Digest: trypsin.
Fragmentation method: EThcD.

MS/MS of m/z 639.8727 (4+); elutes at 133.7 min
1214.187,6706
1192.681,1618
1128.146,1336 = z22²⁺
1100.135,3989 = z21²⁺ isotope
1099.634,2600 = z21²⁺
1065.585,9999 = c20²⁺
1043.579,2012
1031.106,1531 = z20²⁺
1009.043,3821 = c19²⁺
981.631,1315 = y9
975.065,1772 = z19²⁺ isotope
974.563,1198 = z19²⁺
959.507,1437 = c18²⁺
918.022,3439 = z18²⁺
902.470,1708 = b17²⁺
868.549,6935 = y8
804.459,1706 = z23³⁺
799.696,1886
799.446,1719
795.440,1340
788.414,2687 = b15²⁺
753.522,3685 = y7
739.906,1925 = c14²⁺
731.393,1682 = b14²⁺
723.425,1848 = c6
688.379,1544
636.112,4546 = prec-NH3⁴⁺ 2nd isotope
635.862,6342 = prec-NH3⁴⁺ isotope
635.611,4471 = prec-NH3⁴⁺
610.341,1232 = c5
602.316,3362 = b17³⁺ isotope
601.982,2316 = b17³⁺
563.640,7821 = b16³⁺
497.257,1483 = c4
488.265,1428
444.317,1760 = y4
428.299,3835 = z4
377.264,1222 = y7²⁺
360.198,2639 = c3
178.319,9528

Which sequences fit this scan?
1. ERGHILEGQAVALSNIDPVIALIK (confidence 90%)

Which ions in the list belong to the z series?
z4, z18, z19, z20, z21, z22 and z23.

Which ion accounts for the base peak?
m/z 1065.585 is assigned as c20²⁺, that is, the first 20 residues (ERGHILEGQAVALSNIDPVI), charge 2+.

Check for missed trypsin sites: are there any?
1 altogether: after R2.

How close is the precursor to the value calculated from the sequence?
The error is +7.1 ppm relative to the theoretical m/z of 639.8682.